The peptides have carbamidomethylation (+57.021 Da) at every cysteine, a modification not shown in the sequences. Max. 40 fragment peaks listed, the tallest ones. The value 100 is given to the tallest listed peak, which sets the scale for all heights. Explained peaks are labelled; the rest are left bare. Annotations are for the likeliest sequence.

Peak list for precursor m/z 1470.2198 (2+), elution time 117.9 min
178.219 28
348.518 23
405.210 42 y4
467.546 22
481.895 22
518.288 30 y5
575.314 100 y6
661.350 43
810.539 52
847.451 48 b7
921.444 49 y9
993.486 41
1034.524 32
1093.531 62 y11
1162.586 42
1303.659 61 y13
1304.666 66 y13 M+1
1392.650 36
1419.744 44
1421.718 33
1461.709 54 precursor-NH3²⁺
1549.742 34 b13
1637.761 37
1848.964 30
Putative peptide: VPVLDHWWQTETGSPITASCVGLGNSK [very likely]
PTMs: only the fixed ones
Precursor mass error: -1.1 ppm
Explained intensity: 53%
Cleavages seen: 8 of 26
Protein match: Acyl-CoA synthetase short-chain family member 3, mitochondrial (ACSS3, Q9H6R3)
Residues: 442-468
Residues whose order the peaks leave open: V1-W7, W8-G13, P15-I16, T17-A18, S19-V21, G24-K27

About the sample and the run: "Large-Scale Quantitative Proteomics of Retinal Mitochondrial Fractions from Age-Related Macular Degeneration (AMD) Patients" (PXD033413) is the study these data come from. Source species: Homo sapiens. Experimental condition: material: retinal pigment epithelium, organelle-enriched fraction; clinical group: no AMD (Minnesota Grading System stage 1). Peptides were generated by digestion with trypsin. Instrument = Orbitrap Fusion Lumos.